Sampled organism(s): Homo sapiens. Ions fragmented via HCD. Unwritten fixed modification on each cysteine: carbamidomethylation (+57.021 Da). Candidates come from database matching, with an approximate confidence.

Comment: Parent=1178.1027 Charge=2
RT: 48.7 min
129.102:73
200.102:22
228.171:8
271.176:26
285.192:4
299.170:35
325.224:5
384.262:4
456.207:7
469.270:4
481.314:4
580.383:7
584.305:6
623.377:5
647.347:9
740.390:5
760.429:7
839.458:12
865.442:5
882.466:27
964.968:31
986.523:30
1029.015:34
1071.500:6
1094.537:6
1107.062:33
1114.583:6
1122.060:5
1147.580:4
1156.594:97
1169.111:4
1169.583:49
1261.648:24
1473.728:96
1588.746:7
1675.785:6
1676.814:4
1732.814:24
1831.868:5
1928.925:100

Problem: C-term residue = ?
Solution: Residue: leucine or isoleucine (L/I).

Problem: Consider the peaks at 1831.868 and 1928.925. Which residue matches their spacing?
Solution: The peaks are 97.057 apart, matching proline (P) with residue mass 97.053.

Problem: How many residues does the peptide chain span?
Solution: Residue count: 23.

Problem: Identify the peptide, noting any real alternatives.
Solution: [Carbamyl]-VGVKPVGSDPDFQPELSGAGSRL
Certainty: 99%

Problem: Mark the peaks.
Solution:
200.10	b(2)
228.17	internal-VK
271.18	a(3)
285.19	internal-GVK
299.17	b(3)
325.22	internal-VKP
456.21	internal-PVGSD
647.35	y(7)
760.43	y(8)
865.44	b(9)-NH3
882.47	b(9)
964.97	y(19)^2
986.52	y(10)
1029.02	y(20)^2
1094.54	b(11)
1107.06	y(22)^2
1114.58	y(11)
1169.58	precursor-NH3^2
1261.65	y(12)
1473.73	y(14)
1588.75	y(15)
1675.79	y(16)
1732.81	y(17)
1831.87	y(18)
1928.93	y(19)

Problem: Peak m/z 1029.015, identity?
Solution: What appears at m/z 1029.015 is y(20)^2, namely the last 20 residues (KPVGSDPDFQPELSGAGSRL), charge 2+.

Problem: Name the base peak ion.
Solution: m/z 1928.925 is identified as y(19), representing the last 19 residues (PVGSDPDFQPELSGAGSRL), charge 1+.

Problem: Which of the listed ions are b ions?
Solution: b2, b3, b9 and b11.